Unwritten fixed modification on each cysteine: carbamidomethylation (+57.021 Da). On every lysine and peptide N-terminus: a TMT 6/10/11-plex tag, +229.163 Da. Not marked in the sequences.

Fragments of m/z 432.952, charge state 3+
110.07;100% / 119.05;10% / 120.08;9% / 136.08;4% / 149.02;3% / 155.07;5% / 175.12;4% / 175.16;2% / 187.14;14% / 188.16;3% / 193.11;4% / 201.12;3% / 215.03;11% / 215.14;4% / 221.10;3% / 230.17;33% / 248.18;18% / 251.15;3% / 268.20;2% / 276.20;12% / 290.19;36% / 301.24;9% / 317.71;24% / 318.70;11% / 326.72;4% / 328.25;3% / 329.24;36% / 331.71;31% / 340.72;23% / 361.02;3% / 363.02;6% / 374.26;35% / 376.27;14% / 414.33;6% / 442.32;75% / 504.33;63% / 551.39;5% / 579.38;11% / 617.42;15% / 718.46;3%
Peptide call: VLHTLAGK
Conf.: near certain, 98%
Mods: only the fixed ones
Monoisotopic mass: 1295.8331 Da
Intensity explained: 73%
Residues the ladder does not order: A6-G7
Assigned peaks:
376.27 y1
504.33 y3
617.42 y4
718.46 y5
329.24 b1
442.32 b2
579.38 b3
290.19 b3²⁺
340.72 b4²⁺
331.71 b4-H2O²⁺
301.24 a1
414.33 a2
551.39 a3
187.14 internal TL-CO
215.14 internal TL
251.15 internal LH
110.07 imm(H)
230.17 intact tag

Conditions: Enzymatic digestion was performed using trypsin.